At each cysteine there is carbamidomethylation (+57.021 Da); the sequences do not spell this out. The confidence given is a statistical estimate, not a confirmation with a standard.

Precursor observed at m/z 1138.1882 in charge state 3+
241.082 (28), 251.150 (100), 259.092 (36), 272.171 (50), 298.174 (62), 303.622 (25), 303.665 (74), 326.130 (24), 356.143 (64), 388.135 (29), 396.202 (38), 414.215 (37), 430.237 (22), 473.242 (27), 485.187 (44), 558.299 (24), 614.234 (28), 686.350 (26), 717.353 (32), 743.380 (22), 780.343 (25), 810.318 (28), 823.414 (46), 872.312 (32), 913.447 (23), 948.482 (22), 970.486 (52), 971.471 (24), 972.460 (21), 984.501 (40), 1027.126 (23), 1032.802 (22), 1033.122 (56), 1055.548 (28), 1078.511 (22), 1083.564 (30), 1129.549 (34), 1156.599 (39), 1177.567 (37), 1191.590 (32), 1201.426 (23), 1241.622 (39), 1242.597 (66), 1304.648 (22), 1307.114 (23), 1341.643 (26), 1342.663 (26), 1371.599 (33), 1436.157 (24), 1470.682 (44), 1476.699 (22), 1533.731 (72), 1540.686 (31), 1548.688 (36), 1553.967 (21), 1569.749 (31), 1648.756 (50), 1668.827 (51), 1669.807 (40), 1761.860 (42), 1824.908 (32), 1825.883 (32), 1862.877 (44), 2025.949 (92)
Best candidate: TTIPEEEEEEEEAAGVVVEEELFHQQGTPR via the M+1 peak
Assignment confidence: 0.65
Lower-ranked matches: none
Fragment ions:
356.143,internal-PEE
298.174,b3-H2O
970.486,y8
1668.827,y14
272.171,y2
823.414,y7
485.187,internal-PEEE
1470.682,y12
1177.567,y21 2+
1548.688,y27 2+
1824.908,y16
1569.749,y13
1083.564,y9
388.135,internal-EEE
1341.643,y11
686.350,y6
558.299,y5
948.482,y17 2+
430.237,y4
1032.802,y27 3+

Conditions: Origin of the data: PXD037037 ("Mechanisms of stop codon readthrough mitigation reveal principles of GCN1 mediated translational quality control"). The study covers Caenorhabditis elegans and Homo sapiens. The protease here was trypsin. The peptide ions were fragmented by HCD; the mass spectrometer was Q Exactive HF.